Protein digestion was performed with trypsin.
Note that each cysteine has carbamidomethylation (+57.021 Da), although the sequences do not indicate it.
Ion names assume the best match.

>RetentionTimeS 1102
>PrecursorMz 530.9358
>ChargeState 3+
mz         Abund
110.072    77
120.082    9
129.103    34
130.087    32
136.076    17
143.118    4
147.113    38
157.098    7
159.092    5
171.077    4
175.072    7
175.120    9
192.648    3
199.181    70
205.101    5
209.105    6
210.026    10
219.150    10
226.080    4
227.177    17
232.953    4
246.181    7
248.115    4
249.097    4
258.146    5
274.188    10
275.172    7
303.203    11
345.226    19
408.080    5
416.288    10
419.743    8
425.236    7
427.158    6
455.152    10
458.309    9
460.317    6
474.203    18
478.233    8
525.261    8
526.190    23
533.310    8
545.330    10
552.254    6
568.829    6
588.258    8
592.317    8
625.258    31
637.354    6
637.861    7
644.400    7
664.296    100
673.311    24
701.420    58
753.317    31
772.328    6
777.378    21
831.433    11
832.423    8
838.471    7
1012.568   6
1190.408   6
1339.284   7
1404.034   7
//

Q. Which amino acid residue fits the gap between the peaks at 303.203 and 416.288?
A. That is a gap of 113.085, so it matches leucine or isoleucine (L/I) (residue mass 113.084).

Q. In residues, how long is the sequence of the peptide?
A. Residues: 15.

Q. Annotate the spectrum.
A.
| m/z | ion |
|---|---|
| 147.113 | y1 |
| 246.181 | y2 |
| 303.203 | y3 |
| 416.288 | y4 |
| 545.330 | y5 |
| 644.400 | y6 |
| 701.420 | y7 |
| 838.471 | y8 |
| 419.743 | y8^2+ |
| 568.829 | y11^2+ |
| 637.354 | y12^2+ |
| 425.236 | y12^3+ |
| 455.152 | b4 |
| 625.258 | b6 |
| 753.317 | b7 |
| 474.203 | b9^2+ |
| 588.258 | b11^2+ |
| 673.311 | b13^2+ |
| 129.103 | y1-H2O |
| 130.087 | y1-NH3 |
| 175.072 | a2 |
| 427.158 | a4 |
| 525.261 | precursor-NH3^3+ |
| 157.098 | int. GV |
| 110.072 | imm. H |
| 637.861 | y12^2+ isotope |

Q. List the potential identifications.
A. DSDHVAQHGVELGVK (probable)